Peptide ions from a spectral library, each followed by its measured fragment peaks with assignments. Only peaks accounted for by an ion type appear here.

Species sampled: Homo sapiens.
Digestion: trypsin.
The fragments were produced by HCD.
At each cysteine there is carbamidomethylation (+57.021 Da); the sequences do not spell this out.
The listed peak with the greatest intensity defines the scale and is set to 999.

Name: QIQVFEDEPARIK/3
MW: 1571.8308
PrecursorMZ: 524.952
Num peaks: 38
101.071 284 a1
102.055 413 imm(E)
120.081 829 imm(F)
129.102 371 y1-H2O
130.086 211 y1-NH3
147.113 281 y1
199.107 67 EP-CO internal
200.140 286 y3-NH3^2+
214.155 302 a2
224.139 71 b2-H2O
227.103 73 EP internal
228.134 60 QV internal
242.150 118 b2
245.077 138 ED internal
249.124 128 FE-CO internal
260.196 62 y2
277.119 79 FE internal
292.697 383 y5^2+
348.213 187 y6-H2O^2+
352.199 236 b3-H2O
353.182 379 b3-NH3
392.145 65 FED internal
414.730 56 y7^2+
451.267 232 b4-H2O
470.248 66 y8-H2O^2+
479.251 151 y8^2+
487.333 185 y4
552.789 341 y9^2+
567.359 57 y5-NH3
584.388 999 y5
598.338 67 b5-H2O
602.320 154 y10^2+
657.335 190 b11^2+
713.428 281 y6
828.452 254 y7
842.399 150 b7-H2O
957.492 171 y8
1104.559 154 y9
Confidence: 99%

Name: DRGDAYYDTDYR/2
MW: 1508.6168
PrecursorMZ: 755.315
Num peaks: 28
136.076 44 imm(Y)
158.093 14 y1-NH3
175.120 56 y1
255.110 42 b2-NH3
272.136 28 b2
321.157 35 y2-NH3
329.158 16 b3
338.183 999 y2
427.159 22 b4-NH3
444.185 115 b4
554.259 144 y4
661.262 12 b6-NH3
669.288 16 y5
678.286 22 b6
689.291 16 y11-NH3^2+
697.804 170 y11^2+
746.311 31 parent-H2O^2+
746.808 60 parent-NH3^2+
832.348 32 y6
841.348 35 b7
956.378 164 b8
995.412 25 y7
1057.427 68 b9
1066.453 72 y8
1154.442 14 b10-H2O
1155.434 28 b10-NH3
1172.454 557 b10
1238.498 48 y10
Confidence: 99%

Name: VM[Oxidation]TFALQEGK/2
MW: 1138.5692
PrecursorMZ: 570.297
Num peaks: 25
120.081 68 imm(F)
129.103 236 y1-H2O
130.087 62 y1-NH3
147.113 156 y1
183.113 67 b2-CH4SO
186.124 65 y2-H2O
204.135 209 y2
247.112 409 b2
249.123 53 TF internal
315.166 87 y3-H2O
320.162 80 a3
330.147 61 b3-H2O
333.178 185 y3
348.161 77 b3
433.248 67 TFAL internal
438.238 58 y8-H2O^2+
444.210 47 y4-NH3
461.234 166 y4
511.757 86 y9-H2O^2+
574.324 215 y5
645.357 435 y6
792.429 444 y7
875.471 65 y8-H2O
893.475 999 y8
1040.505 54 y9
Confidence: 99%

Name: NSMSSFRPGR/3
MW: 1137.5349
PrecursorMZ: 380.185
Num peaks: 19
120.081 32 imm(F)
157.061 102 SS-H2O internal
174.087 89 a2
175.071 24 SS internal
175.119 228 y1
184.072 38 b2-H2O
191.084 43 SM-CO internal
202.081 29 b2
219.080 25 SM internal
232.140 133 y2
316.684 121 y5^2+
329.193 220 y3
360.198 198 y6^2+
403.716 999 y7^2+
468.269 40 y4-NH3
469.236 453 y8^2+
512.753 345 y9^2+
615.338 42 y5-NH3
789.394 43 y7-NH3
Confidence: 99%

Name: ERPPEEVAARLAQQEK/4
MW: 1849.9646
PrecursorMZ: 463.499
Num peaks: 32
101.071 77 imm(Q)
102.055 213 a1
129.102 211 y1-H2O
130.086 139 y1-NH3
147.113 183 y1
195.113 40 PP internal
227.102 42 PE internal
231.626 54 b4-H2O^2+
258.145 102 y2-H2O
268.141 203 b2-H2O
269.123 146 b2-NH3
276.156 68 y2
286.151 147 b2
324.157 61 PPE internal
365.193 566 b3-H2O
383.203 188 b3
386.203 40 y3-H2O
387.188 67 y3-NH3
472.269 203 y8^2+
499.276 59 y9-NH3^2+
507.788 999 y9^2+
522.611 45 y14^3+
557.322 390 y10^2+
581.305 84 a5
591.289 196 b5-H2O
609.299 172 b5
612.839 68 y11-H2O^2+
621.843 284 y11^2+
677.357 50 y12-H2O^2+
720.332 165 b6-H2O
738.341 191 b6
1014.568 48 y9
Confidence: 99%